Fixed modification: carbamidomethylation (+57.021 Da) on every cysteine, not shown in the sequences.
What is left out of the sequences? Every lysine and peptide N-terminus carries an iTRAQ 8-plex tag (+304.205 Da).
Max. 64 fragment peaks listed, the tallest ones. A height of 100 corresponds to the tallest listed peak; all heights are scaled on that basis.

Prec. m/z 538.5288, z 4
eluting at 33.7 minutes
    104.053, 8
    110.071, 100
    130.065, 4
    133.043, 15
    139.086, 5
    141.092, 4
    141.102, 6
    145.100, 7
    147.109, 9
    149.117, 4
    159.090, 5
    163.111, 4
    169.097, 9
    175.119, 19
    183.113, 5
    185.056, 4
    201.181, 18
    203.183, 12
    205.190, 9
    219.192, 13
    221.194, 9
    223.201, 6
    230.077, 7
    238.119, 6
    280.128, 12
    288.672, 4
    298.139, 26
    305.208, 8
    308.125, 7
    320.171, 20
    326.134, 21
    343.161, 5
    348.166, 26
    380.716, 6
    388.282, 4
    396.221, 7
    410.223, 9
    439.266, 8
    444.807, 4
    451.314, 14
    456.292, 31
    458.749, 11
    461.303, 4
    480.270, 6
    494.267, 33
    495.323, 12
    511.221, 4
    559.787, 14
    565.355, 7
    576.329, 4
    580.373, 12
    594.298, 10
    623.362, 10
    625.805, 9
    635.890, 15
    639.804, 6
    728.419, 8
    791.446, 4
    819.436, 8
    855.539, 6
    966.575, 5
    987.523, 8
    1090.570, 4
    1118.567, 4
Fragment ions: 451.314 -> y(1); 623.362 -> y(3); 380.716 -> y(4)++; 288.672 -> b(2)++; 819.436 -> b(4); 410.223 -> b(4)++; 458.749 -> b(5)++; 987.523 -> b(6); 494.267 -> b(6)++; 1118.567 -> b(7); 559.787 -> b(7)++; 639.804 -> b(8)++; 791.446 -> a(4); 1090.570 -> a(7); 104.053 -> immonium M; 110.071 -> immonium H; 133.043 -> immonium C(cam); 159.090 -> immonium W
Assignment: RDGWPAMCIHGDK 99%
PTMs: only the fixed ones; Elemental formula: C79[13C]14H147N27[15N]2O25S2; Theoretical neutral mass: 2150.0975 Da; Matched intensity: 37%; Backbone bonds with an ion: 9 of 12; Measured neutral mass: 2150.086 Da; Residues whose order the peaks leave open: R1-D2, G3-W4, G11-D12

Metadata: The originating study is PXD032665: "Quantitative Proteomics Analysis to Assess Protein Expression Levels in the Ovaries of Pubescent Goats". This sample is of Capra hircus origin. The peptides result from digestion with trypsin. Measurements were performed with Q Exactive HF as the instrument.